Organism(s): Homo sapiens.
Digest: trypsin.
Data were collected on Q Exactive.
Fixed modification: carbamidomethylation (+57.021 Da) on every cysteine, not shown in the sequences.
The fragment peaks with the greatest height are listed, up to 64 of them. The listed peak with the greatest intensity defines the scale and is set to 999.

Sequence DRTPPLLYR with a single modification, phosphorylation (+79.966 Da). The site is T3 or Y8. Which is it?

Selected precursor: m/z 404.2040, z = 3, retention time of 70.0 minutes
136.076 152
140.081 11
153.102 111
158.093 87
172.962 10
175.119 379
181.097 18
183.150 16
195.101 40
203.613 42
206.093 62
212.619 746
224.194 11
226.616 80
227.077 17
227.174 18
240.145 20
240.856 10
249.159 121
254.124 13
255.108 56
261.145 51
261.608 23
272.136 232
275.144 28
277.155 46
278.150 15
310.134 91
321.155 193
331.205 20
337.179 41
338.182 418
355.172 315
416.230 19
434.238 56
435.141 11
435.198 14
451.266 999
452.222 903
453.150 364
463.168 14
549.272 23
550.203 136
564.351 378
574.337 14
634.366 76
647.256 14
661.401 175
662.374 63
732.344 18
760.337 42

It is T3, and not Y8, that fits y2 at 338.182, y3 at 451.266 and y4 at 564.351. T3 is the modified position, so the peptide reads DRT[Phospho]PPLLYR.

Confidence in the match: confident, 99%
Assigned peaks: {"175.119": "y1 +R", "338.182": "y2 +Y", "451.266": "y3 +L", "564.351": "y4 +L", "661.401": "y5 +P", "331.205": "y5++", "272.136": "b2 +DR", "453.150": "b3 +T[Phospho]", "227.077": "b3++", "550.203": "b4 +P", "647.256": "b5 +P", "760.337": "b6 +L", "158.093": "y1-NH3", "321.155": "y2-NH3", "434.238": "y3-NH3", "254.124": "b2-H2O", "255.108": "b2-NH3", "355.172": "b3-H3PO4", "435.141": "b3-H2O", "452.222": "b4-H3PO4", "226.616": "b4-H3PO4++", "549.272": "b5-H3PO4", "275.144": "b5-H3PO4++", "732.344": "a6", "227.174": "int LL", "249.159": "int LY-CO", "277.155": "int LY", "136.076": "imm Y"}